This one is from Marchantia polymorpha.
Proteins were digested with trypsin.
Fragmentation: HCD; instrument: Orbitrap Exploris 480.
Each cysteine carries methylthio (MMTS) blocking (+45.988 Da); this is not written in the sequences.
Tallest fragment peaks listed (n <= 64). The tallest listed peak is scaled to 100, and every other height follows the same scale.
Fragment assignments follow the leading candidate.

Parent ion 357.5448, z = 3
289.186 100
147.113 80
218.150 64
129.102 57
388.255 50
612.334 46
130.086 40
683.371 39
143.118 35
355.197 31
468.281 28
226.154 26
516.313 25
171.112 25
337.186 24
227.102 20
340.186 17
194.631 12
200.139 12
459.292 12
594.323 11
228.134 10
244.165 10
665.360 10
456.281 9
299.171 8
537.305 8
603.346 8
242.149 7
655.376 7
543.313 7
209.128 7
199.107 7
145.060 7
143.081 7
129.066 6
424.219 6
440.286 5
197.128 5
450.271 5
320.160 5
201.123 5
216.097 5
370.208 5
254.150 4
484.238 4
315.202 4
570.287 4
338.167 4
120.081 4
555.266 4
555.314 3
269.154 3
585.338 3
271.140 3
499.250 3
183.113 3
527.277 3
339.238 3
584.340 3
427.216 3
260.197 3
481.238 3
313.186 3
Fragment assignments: 129.066 -> internal-GA, 129.102 -> y1-H2O, 130.086 -> y1-NH3, 143.081 -> internal-AA, 143.118 -> internal-AV-CO, 145.060 -> internal-SG, 147.113 -> y1, 171.112 -> internal-AV, 194.631 -> y4(2+), 199.107 -> internal-PE-CO, 200.139 -> y2-H2O, 201.123 -> y2-NH3, 209.128 -> b2-NH3, 216.097 -> internal-SGA, 218.150 -> y2, 226.154 -> b2, 227.102 -> internal-PE, 228.134 -> internal-GAV, 242.149 -> internal-AVA, 269.154 -> b5-H2O(2+), 289.186 -> y3, 299.171 -> internal-GAVA, 313.186 -> internal-AVAA, 337.186 -> b3-H2O, 338.167 -> b3-NH3, 340.186 -> internal-PEL, 355.197 -> b3, 388.255 -> y4, 427.216 -> internal-PELS, 440.286 -> a4, 450.271 -> b4-H2O, 459.292 -> y5, 468.281 -> b4, 484.238 -> internal-PELSG, 516.313 -> y6, 537.305 -> b5-H2O, 555.314 -> b5, 584.340 -> a6, 585.338 -> y7-H2O, 594.323 -> b6-H2O, 603.346 -> y7, 612.334 -> b6, 655.376 -> a7, 665.360 -> b7-H2O, 683.371 -> b7
Sequence: KPELSGAVAAK, 99%
Theoretical neutral mass: 1069.6132 Da
Explained intensity: 91%
Backbone bonds with an ion: 9 of 10
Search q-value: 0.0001